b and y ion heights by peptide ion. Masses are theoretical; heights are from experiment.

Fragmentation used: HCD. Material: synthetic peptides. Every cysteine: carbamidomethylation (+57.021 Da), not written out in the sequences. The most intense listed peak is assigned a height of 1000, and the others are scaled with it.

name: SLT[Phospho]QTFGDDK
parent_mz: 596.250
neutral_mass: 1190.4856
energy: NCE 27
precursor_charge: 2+
peaks:
  147.113: 300  # y1
  201.123: 770  # b2
  262.140: 600  # y2
  377.167: 120  # y3
  382.137: 150  # b3
  434.188: 460  # y4
  581.257: 590  # y5
  682.304: 1000  # y6
  810.363: 490  # y7
  991.377: 500  # y8

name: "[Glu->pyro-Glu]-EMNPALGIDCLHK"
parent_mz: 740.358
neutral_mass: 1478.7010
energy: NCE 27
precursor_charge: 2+
peaks:
  147.113: 70  # y1
  243.080: 30  # b2
  284.172: 100  # y2
  357.123: 300  # b3
  397.256: 20  # y3
  454.175: 490  # b4
  478.255: 30  # y8^2
  513.774: 20  # y9^2
  525.213: 690  # b5
  557.286: 90  # y4
  562.300: 670  # y10^2
  619.322: 70  # y11^2
  638.297: 110  # b6
  672.313: 210  # y5
  695.318: 110  # b7
  785.397: 110  # y6
  808.402: 20  # b8
  842.419: 1000  # y7
  955.503: 380  # y8
  1026.540: 90  # y9
  1123.593: 110  # y10
  1333.603: 30  # b12

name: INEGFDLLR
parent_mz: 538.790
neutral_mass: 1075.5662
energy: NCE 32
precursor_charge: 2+
peaks:
  175.119: 190  # y1
  228.134: 500  # b2
  288.203: 120  # y2
  357.177: 80  # b3
  401.287: 330  # y3
  482.248: 20  # y8^2
  516.314: 400  # y4
  663.382: 300  # y5
  720.404: 960  # y6
  849.446: 1000  # y7
  963.489: 760  # y8

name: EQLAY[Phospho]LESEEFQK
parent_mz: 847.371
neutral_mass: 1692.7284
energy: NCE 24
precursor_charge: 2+
peaks:
  147.113: 190  # y1
  258.108: 210  # b2
  371.193: 240  # b3
  551.282: 160  # y4
  685.259: 180  # b5
  718.821: 410  # y11^2
  767.357: 650  # y6
  896.400: 600  # y7
  1009.484: 900  # y8
  1252.513: 750  # y9
  1323.550: 1000  # y10
  1436.635: 450  # y11

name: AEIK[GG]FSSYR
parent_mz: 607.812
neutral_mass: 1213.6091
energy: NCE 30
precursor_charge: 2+
peaks:
  175.119: 100  # y1
  201.087: 320  # b2
  314.171: 50  # b3
  338.182: 50  # y2
  425.214: 100  # y3
  451.230: 160  # y6^2
  507.772: 440  # y7^2
  512.246: 370  # y4
  556.309: 70  # b4
  572.293: 30  # y8^2
  659.315: 1000  # y5
  703.377: 20  # b5
  790.409: 40  # b6
  901.453: 600  # y6
  1014.537: 270  # y7

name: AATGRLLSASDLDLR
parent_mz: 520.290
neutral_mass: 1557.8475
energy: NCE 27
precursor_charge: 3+
peaks:
  143.081: 160  # b2
  175.119: 20  # y1
  244.129: 30  # b3
  288.203: 310  # y2
  359.690: 40  # y6^2
  385.730: 20  # b8^2
  395.209: 20  # y7^2
  403.230: 130  # y3
  438.725: 10  # y8^2
  516.314: 180  # y4
  570.336: 60  # b6
  631.341: 200  # y5
  658.370: 150  # y12^2
  683.420: 80  # b7
  708.894: 1000  # y13^2
  718.373: 310  # y6
  744.412: 140  # y14^2
  770.452: 70  # b8
  789.410: 90  # y7
  841.489: 70  # b9
  876.442: 160  # y8
  1043.548: 20  # b11

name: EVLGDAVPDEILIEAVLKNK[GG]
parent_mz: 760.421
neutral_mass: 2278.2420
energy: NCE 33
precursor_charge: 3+
peaks:
  229.118: 600  # b2
  261.156: 240  # y1
  342.202: 70  # b3
  399.224: 50  # b4
  503.294: 500  # y3
  514.251: 50  # b5
  585.288: 190  # b6
  616.378: 550  # y4
  684.356: 350  # b7
  715.446: 360  # y5
  786.483: 610  # y6
  798.454: 520  # y13^2
  847.988: 90  # y14^2
  883.507: 50  # y15^2
  915.526: 1000  # y7
  1025.479: 210  # b10
  1028.610: 690  # y8
  1138.563: 160  # b11
  1141.694: 510  # y9
  1251.647: 60  # b12
  1254.778: 110  # y10
  1383.821: 30  # y11
  1498.848: 40  # y12
  1595.900: 490  # y13

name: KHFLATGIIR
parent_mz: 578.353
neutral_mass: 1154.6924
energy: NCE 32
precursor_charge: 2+
peaks:
  175.119: 100  # y1
  266.161: 190  # b2
  288.203: 10  # y2
  413.230: 80  # b3
  458.309: 40  # y4
  514.306: 940  # y9^2
  526.314: 50  # b4
  559.356: 100  # y5
  597.351: 20  # b5
  630.393: 240  # y6
  743.477: 530  # y7
  868.504: 10  # b8
  890.546: 1000  # y8
  1027.605: 120  # y9

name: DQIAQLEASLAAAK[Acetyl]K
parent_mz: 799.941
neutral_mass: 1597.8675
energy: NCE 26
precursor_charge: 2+
peaks:
  147.113: 70  # y1
  244.093: 1000  # b2
  317.218: 130  # y2
  357.177: 530  # b3
  388.255: 140  # y3
  428.214: 280  # b4
  459.293: 190  # y4
  530.330: 170  # y5
  556.273: 150  # b5
  586.338: 20  # y11^2
  621.856: 10  # y12^2
  643.414: 120  # y6
  669.357: 210  # b6
  678.398: 40  # y13^2
  730.446: 260  # y7
  798.399: 70  # b7
  801.483: 360  # y8
  869.436: 70  # b8
  930.525: 670  # y9
  956.468: 30  # b9
  1043.609: 610  # y10
  1140.589: 40  # b11
  1171.668: 480  # y11
  1211.627: 20  # b12
  1242.705: 660  # y12
  1355.789: 120  # y13

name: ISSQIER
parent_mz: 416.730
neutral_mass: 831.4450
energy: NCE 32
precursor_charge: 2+
peaks:
  175.119: 310  # y1
  201.123: 100  # b2
  304.162: 60  # y2
  416.214: 40  # b4
  417.246: 160  # y3
  545.304: 80  # y4
  632.336: 560  # y5
  719.368: 1000  # y6

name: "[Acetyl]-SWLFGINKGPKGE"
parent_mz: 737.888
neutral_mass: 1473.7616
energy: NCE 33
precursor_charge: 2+
peaks:
  148.060: 20  # y1
  205.082: 20  # y2
  316.129: 750  # b2
  333.177: 80  # y3
  421.740: 30  # y8^2
  429.213: 780  # b3
  430.230: 230  # y4
  450.251: 70  # y9^2
  487.251: 380  # y5
  523.785: 230  # y10^2
  576.282: 90  # b4
  580.327: 170  # y11^2
  615.346: 190  # y6
  633.303: 110  # b5
  664.362: 20  # b12^2
  673.367: 100  # y12^2
  729.389: 380  # y7
  842.473: 300  # y8
  899.495: 930  # y9
  1045.547: 40  # b9
  1046.563: 1000  # y10
  1142.599: 30  # b10
  1159.647: 170  # y11

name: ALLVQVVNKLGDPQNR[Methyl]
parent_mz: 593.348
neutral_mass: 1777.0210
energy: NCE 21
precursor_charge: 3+
peaks:
  185.128: 250  # b2
  264.648: 260  # y4^2
  298.213: 340  # b3
  322.162: 90  # y5^2
  350.672: 30  # y6^2
  397.281: 230  # b4
  431.236: 20  # y3
  471.262: 40  # y8^2
  483.311: 510  # b9^2
  525.340: 80  # b5
  528.289: 630  # y4
  539.853: 170  # b10^2
  568.364: 110  # b11^2
  577.817: 370  # y10^2
  624.408: 140  # b6
  625.877: 190  # b12^2
  627.352: 410  # y11^2
  643.316: 140  # y5
  674.403: 20  # b13^2
  691.381: 1000  # y12^2
  700.337: 650  # y6
  723.476: 50  # b7
  740.915: 730  # y13^2
  797.457: 730  # y14^2
  813.421: 40  # y7
  837.519: 30  # b8
  965.614: 170  # b9
  1078.698: 30  # b10
  1135.720: 20  # b11
  1250.747: 70  # b12